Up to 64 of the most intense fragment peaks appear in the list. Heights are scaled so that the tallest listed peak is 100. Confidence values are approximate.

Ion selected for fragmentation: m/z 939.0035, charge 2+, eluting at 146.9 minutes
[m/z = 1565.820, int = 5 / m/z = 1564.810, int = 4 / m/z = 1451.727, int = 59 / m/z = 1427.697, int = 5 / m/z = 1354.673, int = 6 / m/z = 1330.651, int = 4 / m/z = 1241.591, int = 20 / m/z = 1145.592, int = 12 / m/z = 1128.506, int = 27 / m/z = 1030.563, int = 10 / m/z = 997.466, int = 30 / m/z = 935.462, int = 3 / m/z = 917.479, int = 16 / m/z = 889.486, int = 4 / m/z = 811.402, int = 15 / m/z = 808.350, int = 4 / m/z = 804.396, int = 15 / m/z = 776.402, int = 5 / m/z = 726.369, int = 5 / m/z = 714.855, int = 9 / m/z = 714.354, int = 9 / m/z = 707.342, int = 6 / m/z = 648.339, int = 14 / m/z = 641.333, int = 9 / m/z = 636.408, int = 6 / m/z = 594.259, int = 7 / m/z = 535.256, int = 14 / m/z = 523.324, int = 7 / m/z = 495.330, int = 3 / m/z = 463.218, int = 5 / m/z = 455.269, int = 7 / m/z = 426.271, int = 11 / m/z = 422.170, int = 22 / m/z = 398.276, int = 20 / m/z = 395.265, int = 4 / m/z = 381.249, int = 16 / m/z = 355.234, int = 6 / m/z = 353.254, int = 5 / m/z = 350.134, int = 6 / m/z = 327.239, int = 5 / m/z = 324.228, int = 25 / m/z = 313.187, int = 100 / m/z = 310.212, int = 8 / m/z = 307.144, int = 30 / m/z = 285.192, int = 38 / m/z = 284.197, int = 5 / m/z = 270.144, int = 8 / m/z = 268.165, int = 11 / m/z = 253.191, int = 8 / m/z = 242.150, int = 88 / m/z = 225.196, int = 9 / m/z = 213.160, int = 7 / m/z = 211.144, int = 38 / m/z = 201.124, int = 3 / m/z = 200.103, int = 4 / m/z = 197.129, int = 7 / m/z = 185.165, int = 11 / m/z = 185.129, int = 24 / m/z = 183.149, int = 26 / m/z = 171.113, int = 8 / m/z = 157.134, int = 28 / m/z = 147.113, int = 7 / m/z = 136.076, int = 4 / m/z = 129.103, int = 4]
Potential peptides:
#1 AIGALPLLMGEYLIDC[+57.0215]K: near certain, 99%
Modifications: carbamidomethylation on C16 | Formula: C85H141N19O24S2 | Calculated mass: 1875.9838 Da | Precursor error: +4.6 ppm | Matched intensity: 77% | Source protein: Peptidase A1 domain-containing protein (napsa, A0A8C4DUY8) | Neutral mass: 1875.992 Da | Residues the ladder does not order: A1-I2, G10-E11
Fragment ions: 313.187 (b(4)) | 242.150 (b(3)) | 1451.727 (y(12)) | 285.192 (a(4)) | 211.144 (internal LP) | 997.466 (y(8)) | 307.144 (y(2)) | 157.134 (a(2)) | 1128.506 (y(9)) | 183.149 (internal LP-CO) | 324.228 (internal LPL) | 185.129 (b(2)) | 422.170 (y(3)) | 398.276 (a(5)) | 1241.591 (y(10)) | 811.402 (y(6)) | 648.339 (y(5)) | 535.256 (y(4)) | 426.271 (b(5)) | 641.333 (internal PLLMGE) | 171.113 (internal IG) | 147.113 (y(1)) | 455.269 (internal PLLM) | 523.324 (b(6)) | 350.134 (internal GEY) | 1354.673 (y(11)) | 355.234 (internal IGAL) | 636.408 (b(7)) | 463.218 (internal GEYL) | 726.369 (y(12)^2) | 1565.820 (y(13) isotope) | 129.103 (y(1)-H2O) | 395.265 (internal ALPL) | 136.076 (Imm-Y) | 1564.810 (y(13)) | 495.330 (a(6))

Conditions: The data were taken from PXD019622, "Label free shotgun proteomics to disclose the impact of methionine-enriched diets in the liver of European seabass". The sample is from Dicentrarchus labrax. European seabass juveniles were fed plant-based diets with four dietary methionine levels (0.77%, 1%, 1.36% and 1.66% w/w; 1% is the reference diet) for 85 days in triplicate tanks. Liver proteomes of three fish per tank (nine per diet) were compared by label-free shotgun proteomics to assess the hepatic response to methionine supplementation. Recorded for this sample: material: liver; time: 85 days of feeding. The digestion used trypsin. Spectra were acquired on Q Exactive.